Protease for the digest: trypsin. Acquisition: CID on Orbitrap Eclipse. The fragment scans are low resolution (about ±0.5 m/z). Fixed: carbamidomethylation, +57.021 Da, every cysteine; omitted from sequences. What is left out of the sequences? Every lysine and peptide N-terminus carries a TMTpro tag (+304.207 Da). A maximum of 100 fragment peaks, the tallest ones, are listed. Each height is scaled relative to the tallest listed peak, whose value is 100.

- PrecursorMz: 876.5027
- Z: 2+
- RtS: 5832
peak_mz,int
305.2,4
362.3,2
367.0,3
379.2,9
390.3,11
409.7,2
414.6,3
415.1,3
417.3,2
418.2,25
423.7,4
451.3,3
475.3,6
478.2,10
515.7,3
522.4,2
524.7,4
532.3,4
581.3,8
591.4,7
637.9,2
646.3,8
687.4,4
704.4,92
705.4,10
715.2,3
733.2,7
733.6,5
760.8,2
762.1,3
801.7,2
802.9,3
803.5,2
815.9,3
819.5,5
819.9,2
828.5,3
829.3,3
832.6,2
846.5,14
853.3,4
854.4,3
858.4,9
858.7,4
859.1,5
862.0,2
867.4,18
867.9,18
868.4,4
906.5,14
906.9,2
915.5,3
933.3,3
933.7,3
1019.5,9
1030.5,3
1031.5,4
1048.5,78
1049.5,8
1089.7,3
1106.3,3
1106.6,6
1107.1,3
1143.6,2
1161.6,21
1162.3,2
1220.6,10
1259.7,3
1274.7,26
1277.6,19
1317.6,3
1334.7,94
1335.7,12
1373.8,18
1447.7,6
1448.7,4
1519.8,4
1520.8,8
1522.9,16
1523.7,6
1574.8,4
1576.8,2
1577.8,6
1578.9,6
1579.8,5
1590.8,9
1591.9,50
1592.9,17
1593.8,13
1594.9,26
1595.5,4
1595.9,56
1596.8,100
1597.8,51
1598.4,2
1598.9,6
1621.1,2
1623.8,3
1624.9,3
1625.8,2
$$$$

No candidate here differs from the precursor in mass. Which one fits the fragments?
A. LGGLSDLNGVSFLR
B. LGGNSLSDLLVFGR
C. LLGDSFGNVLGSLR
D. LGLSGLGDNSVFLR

It is B, LGGNSLSDLLVFGR. For the b and y ions, the match counts are 10 for A, 24 for B, 5 for C and 6 for D.

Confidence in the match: 0.99
Assignments: y3 379.2, a1 390.3, b1 418.2, b2 475.3, y4 478.2, b3 532.3, y5 591.4, b4 646.3, y6-NH3 687.4, y6 704.4, y7 819.5, b6-H2O 828.5, b6 846.5, parent-H2O²⁺ 867.4, y8 906.5, b7-H2O 915.5, y9 1019.5, b8-H2O 1030.5, b8-NH3 1031.5, b8 1048.5, b8 13C 1049.5, y10 1106.6, b9-H2O 1143.6, b9 1161.6, y11 1220.6, y12-H2O 1259.7, b10 1274.7, y12 1277.6, y13 1334.7, y13 13C 1335.7, b11 1373.8, b12 1520.8, b13 1577.8, b13 13C 1578.9